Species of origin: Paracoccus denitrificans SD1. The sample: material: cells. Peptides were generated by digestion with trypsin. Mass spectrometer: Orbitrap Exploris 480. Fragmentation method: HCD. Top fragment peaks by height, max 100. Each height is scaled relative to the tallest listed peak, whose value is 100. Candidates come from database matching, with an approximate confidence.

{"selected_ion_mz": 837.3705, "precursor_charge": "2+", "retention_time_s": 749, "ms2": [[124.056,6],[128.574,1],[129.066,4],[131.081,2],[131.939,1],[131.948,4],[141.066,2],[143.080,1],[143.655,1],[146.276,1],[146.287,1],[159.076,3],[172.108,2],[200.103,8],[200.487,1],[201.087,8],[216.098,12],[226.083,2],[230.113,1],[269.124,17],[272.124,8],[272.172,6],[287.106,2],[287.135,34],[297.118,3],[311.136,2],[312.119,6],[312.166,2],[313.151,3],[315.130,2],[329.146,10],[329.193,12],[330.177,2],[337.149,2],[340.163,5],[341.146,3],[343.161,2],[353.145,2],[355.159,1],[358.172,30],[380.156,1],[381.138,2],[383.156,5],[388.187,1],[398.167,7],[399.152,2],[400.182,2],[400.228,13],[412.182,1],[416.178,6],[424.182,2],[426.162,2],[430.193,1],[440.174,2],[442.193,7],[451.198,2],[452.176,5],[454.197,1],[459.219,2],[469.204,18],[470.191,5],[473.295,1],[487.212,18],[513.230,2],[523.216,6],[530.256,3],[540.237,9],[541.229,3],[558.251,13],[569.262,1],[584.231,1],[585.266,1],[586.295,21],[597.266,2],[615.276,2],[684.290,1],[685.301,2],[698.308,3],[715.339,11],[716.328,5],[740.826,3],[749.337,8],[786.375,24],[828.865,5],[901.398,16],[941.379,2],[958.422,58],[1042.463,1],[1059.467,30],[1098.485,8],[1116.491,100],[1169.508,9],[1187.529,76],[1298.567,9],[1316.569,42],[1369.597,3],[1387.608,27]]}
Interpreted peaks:
* 129.066 = internal-AG
* 131.081 = a2
* 141.066 = b2-H2O
* 159.076 = b2
* 172.108 = internal-QA-CO
* 200.103 = internal-QA
* 201.087 = internal-AE
* 216.098 = internal-SQ
* 230.113 = internal-AGT
* 269.124 = b3-H2O
* 272.124 = internal-AEA
* 272.172 = y2
* 287.135 = b3
* 311.136 = internal-QAE-H2O
* 312.166 = y3-NH3
* 315.130 = internal-GEAG
* 329.146 = internal-QAE
* 329.193 = y3
* 330.177 = a4
* 340.163 = b4-H2O
* 341.146 = b4-NH3
* 355.159 = internal-EAGP
* 358.172 = b4
* 400.182 = internal-QAEA
* 400.228 = y4
* 416.178 = internal-SQAE
* 459.219 = a5
* 469.204 = b5-H2O
* 470.191 = b5-NH3
* 487.212 = b5
* 530.256 = a6
* 540.237 = b6-H2O
* 541.229 = b6-NH3
* 558.251 = b6
* 569.262 = y6-NH3
* 585.266 = y13-H2O++
* 586.295 = y6
* 597.266 = b7-H2O
* 615.276 = b7
* 685.301 = y15-H2O++
* 698.308 = b8-H2O
* 715.339 = y7
* 749.337 = y16-H2O++
* 786.375 = y8
* 828.865 = precursor-NH3++
* 901.398 = y9
* 958.422 = y10
* 1059.467 = y11
* 1098.485 = y12-H2O
* 1116.491 = y12
* 1169.508 = y13-H2O
* 1187.529 = y13
* 1298.567 = y14-H2O
* 1316.569 = y14
* 1369.597 = y15-H2O
* 1387.608 = y15
First choice: ASQAEAGTGDAEGEAGPR (confidence 0.99)
Modified residues: none
Elemental formula: C65H104N22O30
Theoretical neutral mass: 1672.7289 Da
Explained intensity: 87%
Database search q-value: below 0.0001
Taxon: Paracoccus denitrificans